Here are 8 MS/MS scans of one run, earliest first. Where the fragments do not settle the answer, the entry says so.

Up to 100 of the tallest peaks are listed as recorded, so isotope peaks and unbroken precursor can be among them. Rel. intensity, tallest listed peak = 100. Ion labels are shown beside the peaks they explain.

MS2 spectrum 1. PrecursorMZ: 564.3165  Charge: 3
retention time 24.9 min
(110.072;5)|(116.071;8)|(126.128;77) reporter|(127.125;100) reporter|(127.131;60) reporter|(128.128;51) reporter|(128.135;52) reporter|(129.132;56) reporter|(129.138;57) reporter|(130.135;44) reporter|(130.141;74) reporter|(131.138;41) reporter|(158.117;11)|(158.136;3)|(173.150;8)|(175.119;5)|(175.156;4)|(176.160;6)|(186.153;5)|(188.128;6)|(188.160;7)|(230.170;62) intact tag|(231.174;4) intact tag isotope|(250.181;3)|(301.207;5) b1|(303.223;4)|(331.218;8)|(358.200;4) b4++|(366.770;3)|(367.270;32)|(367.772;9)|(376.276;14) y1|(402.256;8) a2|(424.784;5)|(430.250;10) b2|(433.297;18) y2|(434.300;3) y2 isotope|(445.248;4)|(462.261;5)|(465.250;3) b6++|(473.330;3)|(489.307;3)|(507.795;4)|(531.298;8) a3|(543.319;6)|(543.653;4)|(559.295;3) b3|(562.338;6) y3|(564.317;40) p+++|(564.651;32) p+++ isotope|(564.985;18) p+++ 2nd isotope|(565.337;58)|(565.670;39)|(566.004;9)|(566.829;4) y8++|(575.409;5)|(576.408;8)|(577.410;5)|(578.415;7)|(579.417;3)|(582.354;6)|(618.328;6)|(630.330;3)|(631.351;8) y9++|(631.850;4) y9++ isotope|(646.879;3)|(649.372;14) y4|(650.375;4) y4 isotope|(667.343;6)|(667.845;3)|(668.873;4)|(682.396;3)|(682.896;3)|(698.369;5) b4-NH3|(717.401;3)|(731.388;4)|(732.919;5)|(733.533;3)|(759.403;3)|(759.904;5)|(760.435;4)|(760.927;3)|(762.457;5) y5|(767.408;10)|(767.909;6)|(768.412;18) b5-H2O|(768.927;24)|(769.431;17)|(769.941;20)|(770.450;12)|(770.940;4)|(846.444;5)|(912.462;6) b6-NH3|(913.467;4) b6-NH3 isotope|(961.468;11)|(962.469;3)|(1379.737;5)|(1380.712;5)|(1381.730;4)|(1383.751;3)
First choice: (+229.16)-AEERAE(+14.02)LSEGK(+229.16) - fairly high, 90%
Mass error: -1.6 ppm
Intensity explained: 66%
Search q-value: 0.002
Protein match: Tropomyosin alpha-1 chain (Tpm1, P58771)
Observed mass: 1689.928 Da

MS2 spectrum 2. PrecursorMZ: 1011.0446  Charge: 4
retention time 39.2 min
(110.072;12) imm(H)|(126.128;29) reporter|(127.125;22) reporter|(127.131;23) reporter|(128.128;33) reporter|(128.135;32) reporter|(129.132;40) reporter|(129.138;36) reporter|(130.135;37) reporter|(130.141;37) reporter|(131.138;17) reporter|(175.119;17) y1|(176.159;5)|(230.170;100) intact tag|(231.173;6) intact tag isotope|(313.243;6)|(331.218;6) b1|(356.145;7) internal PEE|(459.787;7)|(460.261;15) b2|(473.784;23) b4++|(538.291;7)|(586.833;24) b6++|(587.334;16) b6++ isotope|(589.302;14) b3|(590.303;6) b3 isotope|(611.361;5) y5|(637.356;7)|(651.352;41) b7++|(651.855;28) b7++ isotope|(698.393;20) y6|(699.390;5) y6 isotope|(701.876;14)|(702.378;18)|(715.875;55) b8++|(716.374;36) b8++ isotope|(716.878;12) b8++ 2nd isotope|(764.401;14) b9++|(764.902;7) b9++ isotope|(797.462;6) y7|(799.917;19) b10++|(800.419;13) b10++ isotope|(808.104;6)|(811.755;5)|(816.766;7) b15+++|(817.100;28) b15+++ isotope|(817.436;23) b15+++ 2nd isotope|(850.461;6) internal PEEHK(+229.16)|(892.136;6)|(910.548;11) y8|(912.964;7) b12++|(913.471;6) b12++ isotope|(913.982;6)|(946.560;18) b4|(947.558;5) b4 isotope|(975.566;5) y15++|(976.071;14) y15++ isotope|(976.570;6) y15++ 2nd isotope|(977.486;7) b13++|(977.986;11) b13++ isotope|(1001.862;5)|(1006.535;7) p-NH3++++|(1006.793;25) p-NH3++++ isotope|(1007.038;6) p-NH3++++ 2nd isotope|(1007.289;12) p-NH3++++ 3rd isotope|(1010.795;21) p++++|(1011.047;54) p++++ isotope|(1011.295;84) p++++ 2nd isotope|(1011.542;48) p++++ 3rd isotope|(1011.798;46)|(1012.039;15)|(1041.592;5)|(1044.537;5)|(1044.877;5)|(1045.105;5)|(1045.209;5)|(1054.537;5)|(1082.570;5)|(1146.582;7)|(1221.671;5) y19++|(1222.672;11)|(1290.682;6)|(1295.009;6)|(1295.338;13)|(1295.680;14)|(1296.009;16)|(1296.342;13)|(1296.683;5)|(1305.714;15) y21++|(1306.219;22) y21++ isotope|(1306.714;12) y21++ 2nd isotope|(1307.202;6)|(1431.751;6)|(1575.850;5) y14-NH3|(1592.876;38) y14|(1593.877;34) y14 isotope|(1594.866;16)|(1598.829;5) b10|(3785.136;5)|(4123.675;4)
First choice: (+229.16)-TEEK(+229.16)PEEEPAPEEHK(+229.16)PQSLQELVSHTVVR as its M+1 isotope - high, 99%
Intensity explained: 81%
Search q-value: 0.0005
Protein match: Ryanodine receptor 1 (Ryr1, E9PZQ0)
Observed mass: 4040.149 Da (M+1 peak)

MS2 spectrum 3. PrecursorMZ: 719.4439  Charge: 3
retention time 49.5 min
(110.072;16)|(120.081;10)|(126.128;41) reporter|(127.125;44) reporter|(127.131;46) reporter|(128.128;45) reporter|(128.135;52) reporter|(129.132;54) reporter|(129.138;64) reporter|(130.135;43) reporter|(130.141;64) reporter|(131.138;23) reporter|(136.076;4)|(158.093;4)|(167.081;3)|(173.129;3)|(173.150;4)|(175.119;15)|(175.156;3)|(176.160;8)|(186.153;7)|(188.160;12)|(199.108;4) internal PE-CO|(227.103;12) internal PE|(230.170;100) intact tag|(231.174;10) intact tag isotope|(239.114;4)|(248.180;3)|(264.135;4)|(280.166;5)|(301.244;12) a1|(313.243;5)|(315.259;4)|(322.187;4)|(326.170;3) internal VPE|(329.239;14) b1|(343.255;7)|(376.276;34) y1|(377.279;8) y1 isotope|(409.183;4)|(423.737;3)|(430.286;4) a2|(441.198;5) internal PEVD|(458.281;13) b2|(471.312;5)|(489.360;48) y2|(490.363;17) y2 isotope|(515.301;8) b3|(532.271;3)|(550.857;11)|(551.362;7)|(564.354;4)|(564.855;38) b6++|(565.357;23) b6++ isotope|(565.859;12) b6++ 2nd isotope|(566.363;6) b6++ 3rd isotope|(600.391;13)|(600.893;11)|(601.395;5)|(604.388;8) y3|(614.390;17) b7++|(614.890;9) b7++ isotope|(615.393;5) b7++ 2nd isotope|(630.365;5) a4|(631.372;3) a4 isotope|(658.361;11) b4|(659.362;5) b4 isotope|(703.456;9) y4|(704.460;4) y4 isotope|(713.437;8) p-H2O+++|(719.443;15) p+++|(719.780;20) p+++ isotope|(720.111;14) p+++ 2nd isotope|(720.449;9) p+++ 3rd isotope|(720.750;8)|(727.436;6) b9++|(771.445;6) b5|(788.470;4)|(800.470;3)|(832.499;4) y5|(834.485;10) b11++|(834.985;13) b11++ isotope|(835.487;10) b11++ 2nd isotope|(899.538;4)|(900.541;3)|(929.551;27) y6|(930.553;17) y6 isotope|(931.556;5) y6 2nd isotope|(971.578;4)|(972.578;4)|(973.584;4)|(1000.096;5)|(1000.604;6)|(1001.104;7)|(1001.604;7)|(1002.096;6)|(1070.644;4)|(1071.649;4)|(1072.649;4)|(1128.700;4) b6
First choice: (+229.16)-VEGE(+14.02)IK(+229.16)VPEVDIK(+229.16) - fairly high, 90%
Mass error: +1.2 ppm
Intensity explained: 80%
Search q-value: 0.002
Protein match: AHNAK nucleoprotein (Ahnak, E9Q616)
Observed mass: 2155.310 Da

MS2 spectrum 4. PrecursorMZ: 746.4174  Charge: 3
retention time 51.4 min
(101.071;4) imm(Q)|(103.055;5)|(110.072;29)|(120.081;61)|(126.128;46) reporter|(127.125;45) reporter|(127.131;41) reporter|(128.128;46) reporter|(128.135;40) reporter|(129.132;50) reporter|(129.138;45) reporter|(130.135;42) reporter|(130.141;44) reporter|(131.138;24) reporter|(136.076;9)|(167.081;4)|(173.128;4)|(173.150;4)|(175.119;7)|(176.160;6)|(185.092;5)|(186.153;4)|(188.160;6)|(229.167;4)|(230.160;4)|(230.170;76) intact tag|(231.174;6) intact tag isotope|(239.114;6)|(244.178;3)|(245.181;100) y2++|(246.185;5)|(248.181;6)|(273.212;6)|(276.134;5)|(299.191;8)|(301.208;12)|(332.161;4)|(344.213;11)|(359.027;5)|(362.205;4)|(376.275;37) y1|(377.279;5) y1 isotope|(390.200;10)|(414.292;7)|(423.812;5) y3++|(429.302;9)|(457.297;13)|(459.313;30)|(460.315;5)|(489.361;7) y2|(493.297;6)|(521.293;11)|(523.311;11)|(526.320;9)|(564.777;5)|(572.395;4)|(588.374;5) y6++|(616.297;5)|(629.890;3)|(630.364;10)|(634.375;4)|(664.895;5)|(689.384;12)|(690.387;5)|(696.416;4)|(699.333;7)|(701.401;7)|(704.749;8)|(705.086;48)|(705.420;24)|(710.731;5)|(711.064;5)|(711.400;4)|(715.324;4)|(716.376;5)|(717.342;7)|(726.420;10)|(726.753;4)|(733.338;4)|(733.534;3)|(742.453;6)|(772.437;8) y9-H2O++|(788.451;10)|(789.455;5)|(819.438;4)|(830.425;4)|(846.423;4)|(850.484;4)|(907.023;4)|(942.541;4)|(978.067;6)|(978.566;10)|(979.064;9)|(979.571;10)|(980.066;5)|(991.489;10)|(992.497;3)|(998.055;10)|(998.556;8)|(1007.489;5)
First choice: (+229.16)-REC(+57.02)EQEAEEK(+229.16)LK(+229.16) as its M+1 isotope - fairly high, 90%
Intensity explained: 51%
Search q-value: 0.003
Protein match: Golgin subfamily A member 4 (Golga4, Q91VW5)
Observed mass: 2236.230 Da (M+1 peak)

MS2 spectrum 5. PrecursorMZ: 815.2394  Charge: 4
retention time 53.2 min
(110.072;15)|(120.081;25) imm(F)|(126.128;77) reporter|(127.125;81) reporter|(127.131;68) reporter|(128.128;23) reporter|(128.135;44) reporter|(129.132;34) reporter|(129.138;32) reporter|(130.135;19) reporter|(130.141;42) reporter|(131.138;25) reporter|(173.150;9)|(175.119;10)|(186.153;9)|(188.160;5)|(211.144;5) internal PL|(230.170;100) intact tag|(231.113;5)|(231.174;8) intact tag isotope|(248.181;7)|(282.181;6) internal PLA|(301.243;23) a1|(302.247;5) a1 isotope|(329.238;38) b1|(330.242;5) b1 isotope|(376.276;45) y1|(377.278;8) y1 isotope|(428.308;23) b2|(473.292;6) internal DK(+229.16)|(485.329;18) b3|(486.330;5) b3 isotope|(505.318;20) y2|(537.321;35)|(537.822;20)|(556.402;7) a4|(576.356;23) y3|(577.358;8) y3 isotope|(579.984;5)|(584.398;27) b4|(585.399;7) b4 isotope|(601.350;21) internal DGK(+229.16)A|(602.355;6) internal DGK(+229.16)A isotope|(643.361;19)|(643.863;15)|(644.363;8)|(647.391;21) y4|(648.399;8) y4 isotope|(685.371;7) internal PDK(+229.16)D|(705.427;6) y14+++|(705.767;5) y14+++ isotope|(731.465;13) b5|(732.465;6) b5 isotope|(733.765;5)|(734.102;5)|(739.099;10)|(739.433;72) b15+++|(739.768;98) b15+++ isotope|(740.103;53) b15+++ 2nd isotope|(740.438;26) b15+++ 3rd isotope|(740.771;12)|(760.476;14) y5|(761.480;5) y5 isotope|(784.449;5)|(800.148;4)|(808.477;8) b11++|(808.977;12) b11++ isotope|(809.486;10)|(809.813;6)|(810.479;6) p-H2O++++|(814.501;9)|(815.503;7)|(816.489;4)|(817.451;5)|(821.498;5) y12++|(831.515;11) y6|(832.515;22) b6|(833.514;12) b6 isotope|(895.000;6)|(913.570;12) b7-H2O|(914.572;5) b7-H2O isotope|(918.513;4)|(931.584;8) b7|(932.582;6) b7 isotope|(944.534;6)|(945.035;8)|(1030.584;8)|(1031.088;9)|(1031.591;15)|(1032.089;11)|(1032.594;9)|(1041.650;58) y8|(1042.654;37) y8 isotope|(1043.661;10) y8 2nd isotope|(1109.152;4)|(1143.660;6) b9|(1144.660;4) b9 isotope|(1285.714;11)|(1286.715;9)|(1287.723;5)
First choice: (+229.16)-VVGVFTVPDK(+229.16)DGK(+229.16)ADPLALAAEK(+229.16) as its M+1 isotope - high, 99%
Intensity explained: 80%
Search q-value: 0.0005
Protein match: Mitochondrial 10-formyltetrahydrofolate dehydrogenase (Aldh1l2, Q8K009)
Observed mass: 3256.928 Da (M+1 peak)

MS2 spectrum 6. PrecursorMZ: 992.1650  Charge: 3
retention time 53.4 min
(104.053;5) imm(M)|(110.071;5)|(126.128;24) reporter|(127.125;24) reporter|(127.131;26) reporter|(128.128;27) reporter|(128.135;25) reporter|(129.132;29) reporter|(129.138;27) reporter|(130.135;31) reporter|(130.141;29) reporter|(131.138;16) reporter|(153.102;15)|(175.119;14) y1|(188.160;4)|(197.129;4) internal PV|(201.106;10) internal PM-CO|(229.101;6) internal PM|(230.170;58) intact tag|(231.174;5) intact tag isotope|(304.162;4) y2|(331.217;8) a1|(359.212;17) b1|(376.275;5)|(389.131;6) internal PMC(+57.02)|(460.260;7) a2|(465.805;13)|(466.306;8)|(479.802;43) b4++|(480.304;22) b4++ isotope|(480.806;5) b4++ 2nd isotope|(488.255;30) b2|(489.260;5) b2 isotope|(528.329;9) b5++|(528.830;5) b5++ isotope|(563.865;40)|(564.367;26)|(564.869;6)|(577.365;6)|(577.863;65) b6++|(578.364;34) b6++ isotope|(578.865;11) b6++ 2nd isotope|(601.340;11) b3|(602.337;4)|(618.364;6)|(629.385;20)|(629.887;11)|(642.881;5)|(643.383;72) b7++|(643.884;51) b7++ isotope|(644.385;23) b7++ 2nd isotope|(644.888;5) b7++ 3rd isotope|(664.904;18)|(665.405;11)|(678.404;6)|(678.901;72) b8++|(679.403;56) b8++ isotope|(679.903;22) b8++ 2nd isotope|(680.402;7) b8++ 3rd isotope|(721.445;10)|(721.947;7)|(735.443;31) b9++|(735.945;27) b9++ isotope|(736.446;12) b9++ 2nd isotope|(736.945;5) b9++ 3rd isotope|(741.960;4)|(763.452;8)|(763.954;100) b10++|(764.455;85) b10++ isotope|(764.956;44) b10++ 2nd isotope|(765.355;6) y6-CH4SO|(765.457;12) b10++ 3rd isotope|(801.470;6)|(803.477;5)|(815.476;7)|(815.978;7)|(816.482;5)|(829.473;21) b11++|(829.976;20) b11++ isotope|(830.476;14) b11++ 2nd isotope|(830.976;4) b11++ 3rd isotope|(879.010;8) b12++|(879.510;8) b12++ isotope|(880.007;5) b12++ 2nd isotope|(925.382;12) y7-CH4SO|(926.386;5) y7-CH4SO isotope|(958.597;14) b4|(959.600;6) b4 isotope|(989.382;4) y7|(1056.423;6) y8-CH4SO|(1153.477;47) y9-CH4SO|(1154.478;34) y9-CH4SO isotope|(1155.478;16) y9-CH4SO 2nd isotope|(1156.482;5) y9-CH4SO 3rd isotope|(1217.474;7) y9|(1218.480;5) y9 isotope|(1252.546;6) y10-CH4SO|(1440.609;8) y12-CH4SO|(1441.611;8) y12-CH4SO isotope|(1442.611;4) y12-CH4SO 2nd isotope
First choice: (+229.16)-EEIK(+229.16)PVMALGMVPMC(+57.02)SYQM(+15.99)ER as its M+1 isotope - high, 98%
Intensity explained: 85%
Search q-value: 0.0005
Protein match: Carnitine O-palmitoyltransferase 1, muscle isoform (Cpt1b, Q924X2)
Observed mass: 2973.473 Da (M+1 peak)

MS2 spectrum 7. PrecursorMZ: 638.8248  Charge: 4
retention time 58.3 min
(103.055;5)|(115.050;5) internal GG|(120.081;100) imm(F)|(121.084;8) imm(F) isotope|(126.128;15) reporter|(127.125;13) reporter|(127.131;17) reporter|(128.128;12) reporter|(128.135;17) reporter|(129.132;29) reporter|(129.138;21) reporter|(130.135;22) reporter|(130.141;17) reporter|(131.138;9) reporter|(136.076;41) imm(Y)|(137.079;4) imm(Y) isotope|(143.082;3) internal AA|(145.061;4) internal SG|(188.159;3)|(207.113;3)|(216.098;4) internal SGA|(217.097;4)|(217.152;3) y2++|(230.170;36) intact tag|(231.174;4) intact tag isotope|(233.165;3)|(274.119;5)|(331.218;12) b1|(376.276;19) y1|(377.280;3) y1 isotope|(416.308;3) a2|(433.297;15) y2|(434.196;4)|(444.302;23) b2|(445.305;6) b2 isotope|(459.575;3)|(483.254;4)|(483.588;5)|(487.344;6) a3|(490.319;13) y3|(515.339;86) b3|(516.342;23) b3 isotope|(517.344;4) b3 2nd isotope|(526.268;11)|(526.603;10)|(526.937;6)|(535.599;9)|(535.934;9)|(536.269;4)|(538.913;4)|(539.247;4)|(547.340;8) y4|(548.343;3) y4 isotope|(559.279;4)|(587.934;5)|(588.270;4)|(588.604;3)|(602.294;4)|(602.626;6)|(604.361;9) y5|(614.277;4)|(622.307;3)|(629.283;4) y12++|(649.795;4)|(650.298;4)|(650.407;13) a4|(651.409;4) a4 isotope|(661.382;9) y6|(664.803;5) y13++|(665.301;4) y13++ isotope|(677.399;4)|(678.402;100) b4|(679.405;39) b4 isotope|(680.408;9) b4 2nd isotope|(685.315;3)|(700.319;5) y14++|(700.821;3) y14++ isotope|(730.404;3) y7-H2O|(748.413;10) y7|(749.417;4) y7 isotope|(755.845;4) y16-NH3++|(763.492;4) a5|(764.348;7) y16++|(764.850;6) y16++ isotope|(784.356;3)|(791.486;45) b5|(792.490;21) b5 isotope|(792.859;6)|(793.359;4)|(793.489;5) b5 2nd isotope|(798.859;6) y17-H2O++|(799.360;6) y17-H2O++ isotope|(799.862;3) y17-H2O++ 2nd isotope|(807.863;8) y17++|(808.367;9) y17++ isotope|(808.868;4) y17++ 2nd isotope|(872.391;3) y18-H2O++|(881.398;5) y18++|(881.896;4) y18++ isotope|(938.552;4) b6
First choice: (+229.16)-TLAYLFSGAAAAAEAESGGGGGK(+229.16) + a potassium ion in place of a proton (+37.956 Da) (site open) - fairly high, 90%
Protein match: Myosin-1 (Myh1, Q5SX40)
Observed mass: 2551.270 Da

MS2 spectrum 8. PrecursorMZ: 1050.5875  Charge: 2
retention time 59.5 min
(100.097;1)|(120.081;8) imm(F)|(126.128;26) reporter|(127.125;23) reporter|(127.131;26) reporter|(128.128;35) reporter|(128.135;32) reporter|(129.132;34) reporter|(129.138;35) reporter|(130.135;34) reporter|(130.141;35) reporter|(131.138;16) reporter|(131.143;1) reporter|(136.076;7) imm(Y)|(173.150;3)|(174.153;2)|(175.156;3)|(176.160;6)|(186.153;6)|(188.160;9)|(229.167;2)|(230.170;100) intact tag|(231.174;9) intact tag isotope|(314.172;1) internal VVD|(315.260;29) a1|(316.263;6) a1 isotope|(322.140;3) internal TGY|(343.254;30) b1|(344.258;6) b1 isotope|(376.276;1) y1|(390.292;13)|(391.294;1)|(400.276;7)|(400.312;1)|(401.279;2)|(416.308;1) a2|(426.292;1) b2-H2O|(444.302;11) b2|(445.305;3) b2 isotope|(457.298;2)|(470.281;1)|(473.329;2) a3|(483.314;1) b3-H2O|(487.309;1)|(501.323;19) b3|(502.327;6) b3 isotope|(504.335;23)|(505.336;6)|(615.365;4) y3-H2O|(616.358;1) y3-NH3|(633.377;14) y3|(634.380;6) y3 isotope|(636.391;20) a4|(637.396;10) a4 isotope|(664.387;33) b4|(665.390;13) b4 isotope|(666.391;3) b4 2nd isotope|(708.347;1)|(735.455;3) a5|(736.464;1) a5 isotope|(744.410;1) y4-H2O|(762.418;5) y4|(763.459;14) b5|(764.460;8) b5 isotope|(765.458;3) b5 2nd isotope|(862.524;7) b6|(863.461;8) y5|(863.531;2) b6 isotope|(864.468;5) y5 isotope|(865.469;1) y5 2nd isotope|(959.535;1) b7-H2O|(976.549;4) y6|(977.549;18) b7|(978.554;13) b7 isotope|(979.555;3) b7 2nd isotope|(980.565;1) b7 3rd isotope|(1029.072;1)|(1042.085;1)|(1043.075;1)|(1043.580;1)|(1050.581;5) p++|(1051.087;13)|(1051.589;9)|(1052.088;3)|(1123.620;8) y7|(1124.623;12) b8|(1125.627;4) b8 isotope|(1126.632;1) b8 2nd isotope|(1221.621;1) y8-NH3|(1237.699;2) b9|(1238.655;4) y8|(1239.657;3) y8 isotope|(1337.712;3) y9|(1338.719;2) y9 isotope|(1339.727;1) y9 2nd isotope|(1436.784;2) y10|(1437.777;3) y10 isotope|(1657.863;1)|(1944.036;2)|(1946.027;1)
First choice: (+229.16)-ITGYVVDFLTEE(+14.02)NK(+229.16) - very low, 25%; or other - medium, 75%
Observed mass: 2099.160 Da

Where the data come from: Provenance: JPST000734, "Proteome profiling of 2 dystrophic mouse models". The sample analysed here came from Mus musculus. Experimental condition: strain: C57BL/6 background; material: tibialis anterior muscle; health: mixed: healthy and Duchenne muscular dystrophy models; multiplexed genotypes: wild type, mdx, mdx52 (3 mice each); fraction: IEF fraction 64. Proteolytic enzyme: trypsin. Which instrument and fragmentation? Q Exactive and HCD.